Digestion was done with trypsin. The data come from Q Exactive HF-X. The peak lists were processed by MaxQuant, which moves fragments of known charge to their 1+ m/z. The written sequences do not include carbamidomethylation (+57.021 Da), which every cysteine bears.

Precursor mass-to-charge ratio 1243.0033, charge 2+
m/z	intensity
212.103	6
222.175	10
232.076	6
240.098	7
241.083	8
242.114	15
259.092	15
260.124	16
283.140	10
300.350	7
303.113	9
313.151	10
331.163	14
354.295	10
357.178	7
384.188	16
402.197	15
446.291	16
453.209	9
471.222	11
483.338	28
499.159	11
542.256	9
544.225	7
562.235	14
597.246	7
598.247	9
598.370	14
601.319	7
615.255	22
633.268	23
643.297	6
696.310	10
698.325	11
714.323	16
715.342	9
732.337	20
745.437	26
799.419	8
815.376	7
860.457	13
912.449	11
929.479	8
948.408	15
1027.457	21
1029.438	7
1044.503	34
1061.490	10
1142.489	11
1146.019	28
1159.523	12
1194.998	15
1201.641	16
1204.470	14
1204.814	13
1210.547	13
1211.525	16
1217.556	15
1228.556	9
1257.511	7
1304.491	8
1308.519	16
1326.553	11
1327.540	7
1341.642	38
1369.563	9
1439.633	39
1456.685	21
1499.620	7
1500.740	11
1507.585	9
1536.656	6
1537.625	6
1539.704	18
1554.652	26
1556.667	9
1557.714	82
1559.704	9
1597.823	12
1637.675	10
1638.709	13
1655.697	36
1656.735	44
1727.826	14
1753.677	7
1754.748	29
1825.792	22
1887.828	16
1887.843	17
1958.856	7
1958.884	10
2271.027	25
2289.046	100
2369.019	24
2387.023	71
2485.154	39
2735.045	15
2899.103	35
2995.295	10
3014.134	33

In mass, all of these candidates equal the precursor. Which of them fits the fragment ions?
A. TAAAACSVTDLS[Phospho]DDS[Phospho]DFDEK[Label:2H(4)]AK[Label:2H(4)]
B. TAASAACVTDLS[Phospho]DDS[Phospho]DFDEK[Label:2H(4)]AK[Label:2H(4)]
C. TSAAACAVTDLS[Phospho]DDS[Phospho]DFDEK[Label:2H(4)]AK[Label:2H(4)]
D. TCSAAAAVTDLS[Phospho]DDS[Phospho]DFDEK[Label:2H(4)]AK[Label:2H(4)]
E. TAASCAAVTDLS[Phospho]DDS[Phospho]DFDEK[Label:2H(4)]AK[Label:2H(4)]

It is C, TSAAACAVTDLS[Phospho]DDS[Phospho]DFDEK[Label:2H(4)]AK[Label:2H(4)].

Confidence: 0.99
What each peak is: 222.175 y2, 354.295 y3, 483.338 y4, 598.370 y5, 745.437 y6, 860.457 y7, 1027.457 y8, 1142.489 y9, 1257.511 y10, 1537.625 y12, 1753.677 y14, 260.124 b3, 331.163 b4, 402.197 b5, 562.235 b6, 633.268 b7, 732.337 b8, 948.408 b10, 1061.490 b11, 929.479 y8-H3PO4, 1044.503 y9-H3PO4, 1159.523 y10-H3PO4, 1326.553 y11-H3PO4, 1439.633 y12-H3PO4, 1554.652 y13-H3PO4, 1655.697 y14-H3PO4, 1754.748 y15-H3PO4, 1825.792 y16-H3PO4, 242.114 b3-H2O, 313.151 b4-H2O, 384.188 b5-H2O, 544.225 b6-H2O, 615.255 b7-H2O, 714.323 b8-H2O, 815.376 b9-H2O, 303.113 int AAC